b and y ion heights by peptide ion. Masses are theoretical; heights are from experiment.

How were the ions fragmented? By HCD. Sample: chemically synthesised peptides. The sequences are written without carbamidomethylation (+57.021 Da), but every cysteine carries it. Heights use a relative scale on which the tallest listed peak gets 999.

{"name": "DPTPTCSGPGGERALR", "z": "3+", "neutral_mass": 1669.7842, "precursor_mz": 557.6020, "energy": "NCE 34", "mass_to_charge": [175.119, 213.087, 258.174, 288.203, 314.135, 359.240, 379.717, 428.243, 456.754, 500.270, 515.341, 580.285, 630.809, 644.384, 679.336, 701.405, 729.860, 778.386, 855.480, 912.501], "ab": [51, 96, 8, 2, 102, 13, 3, 20, 67, 145, 14, 203, 251, 3, 999, 3, 129, 9, 5, 3], "label": ["y1", "b2", "y4^2", "y2", "b3", "y3", "y7^2", "y8^2", "y9^2", "y10^2", "y4", "y11^2", "y12^2", "y5", "y13^2", "y6", "y14^2", "y15^2", "y8", "y9"]}

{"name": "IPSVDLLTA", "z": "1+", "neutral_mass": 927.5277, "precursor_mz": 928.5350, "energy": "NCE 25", "mass_to_charge": [191.103, 211.144, 298.176, 304.187, 397.245, 417.271, 512.271, 532.298, 625.356, 631.366, 718.398, 738.440, 815.451, 839.487], "ab": [9, 37, 35, 7, 78, 7, 489, 10, 999, 16, 8, 806, 128, 238], "label": ["y2", "b2", "b3", "y3", "b4", "y4", "b5", "y5", "b6", "y6", "y7", "b7", "y8", "b8"]}

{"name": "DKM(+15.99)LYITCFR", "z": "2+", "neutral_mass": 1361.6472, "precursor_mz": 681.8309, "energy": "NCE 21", "mass_to_charge": [175.119, 244.129, 322.187, 391.165, 482.218, 504.249, 560.270, 583.266, 624.317, 667.312, 696.350, 780.396, 859.413, 881.444, 972.497, 1041.474, 1119.533, 1188.543], "ab": [90, 732, 90, 283, 249, 498, 115, 736, 926, 542, 909, 422, 999, 108, 737, 35, 797, 25], "label": ["y1", "b2", "y2", "b3", "y3", "b4", "y8^2", "y4", "y9^2", "b5", "y5", "b6", "y6", "b7", "y7", "b8", "y8", "b9"]}

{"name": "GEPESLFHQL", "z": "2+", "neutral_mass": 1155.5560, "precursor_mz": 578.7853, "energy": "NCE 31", "mass_to_charge": [132.102, 187.071, 260.160, 284.124, 397.219, 485.753, 500.199, 544.288, 657.372, 744.404, 760.351, 873.446, 970.499], "ab": [13, 137, 64, 11, 156, 999, 7, 103, 48, 313, 4, 148, 216], "label": ["y1", "b2", "y2", "b3", "y3", "y8^2", "b5", "y4", "y5", "y6", "b7", "y7", "y8"]}

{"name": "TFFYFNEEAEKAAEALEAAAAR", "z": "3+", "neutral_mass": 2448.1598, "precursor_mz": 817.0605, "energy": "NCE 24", "mass_to_charge": [175.119, 249.123, 388.230, 396.192, 459.267, 588.310, 701.394, 750.886, 772.431, 815.408, 839.375, 872.429, 874.894, 901.474, 945.963, 972.511, 1027.495, 1043.548, 1101.029], "ab": [41, 374, 99, 252, 152, 215, 143, 54, 140, 78, 64, 211, 83, 152, 516, 81, 634, 70, 999], "label": ["y1", "b2", "y4", "b3", "y5", "y6", "y7", "y15^2", "y8", "y16^2", "b14^2", "y17^2", "b15^2", "y9", "y18^2", "y10", "y19^2", "y11", "y20^2"]}

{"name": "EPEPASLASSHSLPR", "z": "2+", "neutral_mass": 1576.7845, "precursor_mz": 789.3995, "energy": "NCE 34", "mass_to_charge": [175.119, 227.103, 272.172, 472.288, 611.831, 696.379, 783.411, 854.448, 967.532, 1054.564, 1125.601, 1222.654], "ab": [592, 531, 506, 167, 735, 251, 794, 999, 559, 906, 199, 828], "label": ["y1", "b2", "y2", "y4", "y12^2", "y6", "y7", "y8", "y9", "y10", "y11", "y12"]}

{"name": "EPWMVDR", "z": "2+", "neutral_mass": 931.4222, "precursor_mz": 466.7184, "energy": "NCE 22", "mass_to_charge": [175.119, 227.103, 260.631, 290.146, 353.671, 389.214, 402.197, 413.182, 520.255, 706.334, 803.387], "ab": [113, 22, 9, 748, 811, 999, 153, 9, 728, 637, 3], "label": ["y1", "b2", "y4^2", "y2", "y5^2", "y3", "y6^2", "b3", "y4", "y5", "y6"]}

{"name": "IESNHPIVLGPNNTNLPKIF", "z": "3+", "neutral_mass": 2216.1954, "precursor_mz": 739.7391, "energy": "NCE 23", "mass_to_charge": [166.086, 243.134, 279.170, 502.282, 504.318, 530.793, 579.319, 581.268, 607.830, 636.341, 664.372, 693.362, 743.886, 791.405, 800.908, 832.493, 857.450, 890.473, 946.536, 988.042, 1003.557, 1026.565, 1060.579, 1157.631, 1214.653], "ab": [687, 129, 236, 186, 914, 166, 999, 135, 659, 179, 194, 397, 453, 157, 154, 159, 894, 436, 183, 310, 602, 208, 603, 189, 245], "label": ["y1", "b2", "y2", "b9^2", "y4", "y9^2", "y10^2", "b5", "y11^2", "b12^2", "y12^2", "b13^2", "b14^2", "b7", "b15^2", "y7", "b16^2", "b8", "y8", "y18^2", "b9", "b19^2", "y9", "y10", "y11"]}

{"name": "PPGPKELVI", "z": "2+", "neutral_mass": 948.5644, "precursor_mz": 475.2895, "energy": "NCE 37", "mass_to_charge": [132.102, 195.113, 231.170, 239.145, 252.134, 303.666, 349.187, 360.208, 409.742, 426.763, 477.282, 606.325, 698.445, 719.409, 755.466, 818.477, 852.519], "ab": [816, 148, 346, 30, 161, 126, 65, 406, 58, 42, 580, 634, 54, 999, 64, 322, 230], "label": ["y1", "b2", "y2", "b5^2", "b3", "b6^2", "b4", "b7^2", "b8^2", "y8^2", "b5", "b6", "y6", "b7", "y7", "b8", "y8"]}

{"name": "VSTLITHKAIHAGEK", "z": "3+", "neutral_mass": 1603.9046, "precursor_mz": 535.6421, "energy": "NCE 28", "mass_to_charge": [147.113, 187.108, 271.140, 288.155, 333.177, 404.214, 476.285, 495.778, 541.273, 546.301, 602.844, 659.385, 709.909, 753.425, 853.489, 990.548, 1091.596], "ab": [111, 191, 32, 25, 21, 39, 21, 49, 69, 150, 217, 250, 760, 999, 46, 24, 45], "label": ["y1", "b2", "y5^2", "b3", "y3", "y4", "b9^2", "y9^2", "y5", "y10^2", "y11^2", "y12^2", "y13^2", "y14^2", "y8", "y9", "y10"]}

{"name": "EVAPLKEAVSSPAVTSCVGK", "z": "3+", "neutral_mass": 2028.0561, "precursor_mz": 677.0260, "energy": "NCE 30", "mass_to_charge": [147.113, 204.134, 229.118, 300.155, 303.203, 375.694, 397.208, 419.737, 459.739, 463.233, 469.271, 503.255, 510.292, 550.265, 556.303, 638.387, 640.348, 651.313, 750.381, 760.393, 767.430, 821.419, 838.467, 865.461, 900.980, 918.471, 937.535, 950.514, 1005.503, 1024.567, 1092.535, 1111.599, 1191.604, 1262.641, 1279.689, 1391.683], "ab": [71, 108, 247, 92, 40, 10, 9, 34, 999, 75, 13, 97, 19, 186, 13, 178, 18, 561, 437, 40, 32, 325, 126, 138, 118, 606, 65, 21, 87, 31, 121, 82, 26, 16, 17, 22], "label": ["y1", "y2", "b2", "b3", "y3", "y7^2", "b4", "b8^2", "y9^2", "y4", "b9^2", "y10^2", "b5", "y5", "b11^2", "b6", "b13^2", "y6", "y7", "y15^2", "b7", "y8", "b8", "y17^2", "y18^2", "y9", "b9", "y19^2", "y10", "b10", "y11", "b11", "y12", "y13", "b13", "y14"]}